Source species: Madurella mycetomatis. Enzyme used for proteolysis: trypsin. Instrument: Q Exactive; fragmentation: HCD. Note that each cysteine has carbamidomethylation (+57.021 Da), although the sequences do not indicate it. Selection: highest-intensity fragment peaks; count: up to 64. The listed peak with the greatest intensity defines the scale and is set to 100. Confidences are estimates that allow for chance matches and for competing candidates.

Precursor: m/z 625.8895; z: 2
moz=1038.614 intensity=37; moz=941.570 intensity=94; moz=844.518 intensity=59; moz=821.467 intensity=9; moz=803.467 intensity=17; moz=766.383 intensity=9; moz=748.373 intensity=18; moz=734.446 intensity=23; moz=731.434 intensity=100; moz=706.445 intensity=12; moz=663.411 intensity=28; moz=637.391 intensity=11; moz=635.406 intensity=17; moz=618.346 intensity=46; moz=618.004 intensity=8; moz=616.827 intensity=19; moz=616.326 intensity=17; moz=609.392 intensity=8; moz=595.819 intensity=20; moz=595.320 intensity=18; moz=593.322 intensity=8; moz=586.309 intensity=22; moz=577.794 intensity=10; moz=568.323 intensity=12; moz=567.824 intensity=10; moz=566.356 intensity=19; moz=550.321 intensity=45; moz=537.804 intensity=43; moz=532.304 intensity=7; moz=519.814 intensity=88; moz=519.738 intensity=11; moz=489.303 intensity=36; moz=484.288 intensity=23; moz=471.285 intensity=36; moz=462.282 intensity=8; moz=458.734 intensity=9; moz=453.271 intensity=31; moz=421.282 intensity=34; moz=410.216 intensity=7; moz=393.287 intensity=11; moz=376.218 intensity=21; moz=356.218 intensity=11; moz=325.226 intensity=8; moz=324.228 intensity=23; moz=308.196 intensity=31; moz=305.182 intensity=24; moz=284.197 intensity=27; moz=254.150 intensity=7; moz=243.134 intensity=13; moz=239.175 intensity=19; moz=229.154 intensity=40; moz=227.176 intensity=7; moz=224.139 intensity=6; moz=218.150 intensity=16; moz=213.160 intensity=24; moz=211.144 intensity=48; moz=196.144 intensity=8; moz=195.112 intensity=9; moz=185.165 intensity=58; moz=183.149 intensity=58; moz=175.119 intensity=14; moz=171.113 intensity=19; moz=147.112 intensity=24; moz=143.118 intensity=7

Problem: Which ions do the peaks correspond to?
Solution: y(1)+ +K (147.11), y(2)+ +A (218.15), y(3)+ +S (305.18), y(4)+ +A (376.22), y(5)+ +L (489.30), y(6)+ +E (618.35), y(7)+ +L (731.43), y(8)+ +L (844.52), y(9)+ +P (941.57), y(9)++ (471.29), y(10)+ +P (1038.61), y(10)++ (519.81), b(2)+ +VL (213.16), y(9)-H2O++ (462.28), a(2)+ (185.17), internal LP-CO (183.15), internal PP (195.11), internal LP (211.14), internal LL (227.18), internal LE (243.13), internal LPP (308.20), internal PLL (324.23), internal LLE (356.22), internal LPPL (421.28), internal PLLE (453.27), internal PPLLE (550.32), internal PLLEL (566.36), internal PLLELA (637.39), internal PPLLEL (663.41)

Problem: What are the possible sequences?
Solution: VLPPLLELASAK
Posterior probability: 99%

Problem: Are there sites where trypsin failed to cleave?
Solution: None.

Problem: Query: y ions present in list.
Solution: y1, y2, y3, y4, y5, y6, y7, y8, y9 and y10.